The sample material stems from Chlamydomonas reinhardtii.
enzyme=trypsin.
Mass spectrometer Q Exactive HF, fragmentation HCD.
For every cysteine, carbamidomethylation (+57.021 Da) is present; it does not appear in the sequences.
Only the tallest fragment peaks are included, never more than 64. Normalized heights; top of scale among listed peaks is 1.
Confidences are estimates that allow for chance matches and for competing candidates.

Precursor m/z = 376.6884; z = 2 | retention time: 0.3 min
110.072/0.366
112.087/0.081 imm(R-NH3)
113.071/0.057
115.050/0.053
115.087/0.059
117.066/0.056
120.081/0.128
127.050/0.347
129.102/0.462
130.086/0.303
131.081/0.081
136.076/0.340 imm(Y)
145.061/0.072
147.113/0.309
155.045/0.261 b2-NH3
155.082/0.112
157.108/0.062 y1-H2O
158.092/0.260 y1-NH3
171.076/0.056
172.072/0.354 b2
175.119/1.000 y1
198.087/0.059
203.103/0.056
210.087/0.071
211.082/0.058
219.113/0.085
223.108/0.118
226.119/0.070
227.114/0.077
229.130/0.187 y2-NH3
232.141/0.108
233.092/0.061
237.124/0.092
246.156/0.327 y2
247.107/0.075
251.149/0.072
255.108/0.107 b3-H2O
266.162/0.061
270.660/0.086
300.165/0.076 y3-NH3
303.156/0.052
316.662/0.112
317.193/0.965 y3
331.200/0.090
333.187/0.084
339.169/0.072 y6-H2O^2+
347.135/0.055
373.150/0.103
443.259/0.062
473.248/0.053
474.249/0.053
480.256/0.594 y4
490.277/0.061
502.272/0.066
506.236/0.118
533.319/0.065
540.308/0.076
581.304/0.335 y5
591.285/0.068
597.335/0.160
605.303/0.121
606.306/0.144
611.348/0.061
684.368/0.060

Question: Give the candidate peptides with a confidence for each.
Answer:
* GNTYAAR [firm, 99%]

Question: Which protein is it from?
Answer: Flagellar radial spoke protein 3 (RSP3, P12759), residues 50 to 56.

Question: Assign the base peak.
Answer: The ion y1 accounts for m/z 175.119: the last residue (R), charge 1+.